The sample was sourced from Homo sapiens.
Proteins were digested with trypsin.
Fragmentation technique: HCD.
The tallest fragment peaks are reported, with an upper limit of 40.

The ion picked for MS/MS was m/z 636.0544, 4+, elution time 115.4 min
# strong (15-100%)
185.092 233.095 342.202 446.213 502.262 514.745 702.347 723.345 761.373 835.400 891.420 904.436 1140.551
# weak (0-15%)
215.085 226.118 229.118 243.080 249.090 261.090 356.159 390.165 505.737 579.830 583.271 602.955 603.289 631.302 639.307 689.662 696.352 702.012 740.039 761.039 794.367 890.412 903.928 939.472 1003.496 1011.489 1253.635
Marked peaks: 891.420 [y8]; 723.345 [y18^3]; 502.262 [y5]; 185.092 [internal-PS]; 761.373 [y19^3+i]; 233.095 [a2]; 514.745 [y9^2]; 446.213 [y8^2]; 835.400 [y14^2]; 342.202 [internal-DLL]; 904.436 [y15^2+i]; 761.039 [y19^3]; 229.118 [internal-DL]; 689.662 [y17^3]; 903.928 [y15^2]; 603.289 [y15^3+i]; 505.737 [y9-H2O^2]; 261.090 [b2]; 794.367 [y7]; 696.352 [y12^2]; 356.159 [internal-PSGN]; 631.302 [y6]; 390.165 [internal-PYE]; 583.271 [y10^2]; 249.090 [internal-TM[Oxidation]]; 243.080 [b2-H2O]; 602.955 [y15^3]
Likeliest peptide: EMITM[Oxidation]LHYDLLHHPYEPSGNK
Confidence: 98%
Precursor error: +2.2 ppm
Cleavages seen: 12 of 20
Protein's organism: Homo sapiens
Precursor neutral mass: 2540.188 Da
Order taken from the database: E1-M2, M5-L6, Y8-D9, P17-K21